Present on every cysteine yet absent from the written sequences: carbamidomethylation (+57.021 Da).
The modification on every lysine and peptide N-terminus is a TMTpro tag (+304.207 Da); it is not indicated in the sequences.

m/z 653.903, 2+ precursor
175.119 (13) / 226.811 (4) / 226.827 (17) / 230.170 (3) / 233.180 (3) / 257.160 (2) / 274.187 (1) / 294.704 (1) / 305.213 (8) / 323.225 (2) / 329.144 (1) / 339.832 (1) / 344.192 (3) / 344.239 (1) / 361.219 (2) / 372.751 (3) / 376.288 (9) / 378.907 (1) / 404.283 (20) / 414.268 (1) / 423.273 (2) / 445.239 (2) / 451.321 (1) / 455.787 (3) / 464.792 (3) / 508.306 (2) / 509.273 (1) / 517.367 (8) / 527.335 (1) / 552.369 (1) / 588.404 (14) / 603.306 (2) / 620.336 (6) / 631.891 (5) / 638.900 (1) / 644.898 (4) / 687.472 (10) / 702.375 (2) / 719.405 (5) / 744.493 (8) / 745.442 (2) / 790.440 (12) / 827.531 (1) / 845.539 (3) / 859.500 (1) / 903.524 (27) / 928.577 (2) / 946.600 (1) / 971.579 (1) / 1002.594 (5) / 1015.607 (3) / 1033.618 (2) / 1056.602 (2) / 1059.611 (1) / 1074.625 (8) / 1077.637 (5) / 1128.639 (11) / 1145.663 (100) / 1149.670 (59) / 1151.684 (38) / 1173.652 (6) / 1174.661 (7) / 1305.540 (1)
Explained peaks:
m/z 903.52: y_9
m/z 404.28: b_1
m/z 588.40: b_3
m/z 175.12: y_1
m/z 790.44: y_8
m/z 687.47: b_4
m/z 376.29: a_1
m/z 744.49: b_5
m/z 517.37: b_2
m/z 305.21: cleaved tag
m/z 620.34: y_6
m/z 719.41: y_7
m/z 644.90: p-18(2+)
m/z 1015.61: b_8-18
m/z 344.19: y_3-17
m/z 845.54: b_6
m/z 445.24: y_4-17
m/z 257.16: y_2-17
m/z 361.22: y_3
m/z 603.31: y_6-17
m/z 1033.62: b_8
m/z 928.58: b_7-18
m/z 702.38: y_7-17
m/z 827.53: b_6-18
m/z 274.19: y_2
Sequence: VIAVGTTSVR
ID confidence: 99%

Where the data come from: Proteins were proteolysed with trypsin. The mass spectrometer used for acquisition was Orbitrap Fusion Lumos.